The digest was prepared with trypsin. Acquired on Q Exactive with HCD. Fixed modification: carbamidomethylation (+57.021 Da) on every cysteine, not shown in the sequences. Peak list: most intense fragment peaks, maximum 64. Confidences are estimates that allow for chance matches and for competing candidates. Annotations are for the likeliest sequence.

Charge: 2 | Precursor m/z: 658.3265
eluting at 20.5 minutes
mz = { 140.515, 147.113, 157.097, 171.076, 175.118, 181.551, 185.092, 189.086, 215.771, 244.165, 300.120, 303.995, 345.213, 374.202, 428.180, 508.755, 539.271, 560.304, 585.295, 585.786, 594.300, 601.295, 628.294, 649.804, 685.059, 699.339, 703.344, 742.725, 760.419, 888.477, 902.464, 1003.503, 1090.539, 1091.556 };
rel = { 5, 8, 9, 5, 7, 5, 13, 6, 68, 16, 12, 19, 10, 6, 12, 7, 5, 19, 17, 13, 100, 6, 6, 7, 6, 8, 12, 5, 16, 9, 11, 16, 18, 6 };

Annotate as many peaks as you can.
y1 (147.113) | internal PS-CO (157.097) | internal PS (185.092) | y2 (244.165) | internal PSD (300.120) | y3 (345.213) | b5 (428.180) | y5 (560.304) | y11-H2O 2+ (585.295) | y11-NH3 2+ (585.786) | y11 2+ (594.300) | internal PSDQTV (628.294) | y7 (760.419) | y8 (888.477) | y9 (1003.503) | y10 (1090.539)

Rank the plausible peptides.
1. GAPSDQTVSQTPK - confident

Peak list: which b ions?
b5.

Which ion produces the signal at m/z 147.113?
Peak m/z 147.113 -> y1: the last residue (K), charge 1+.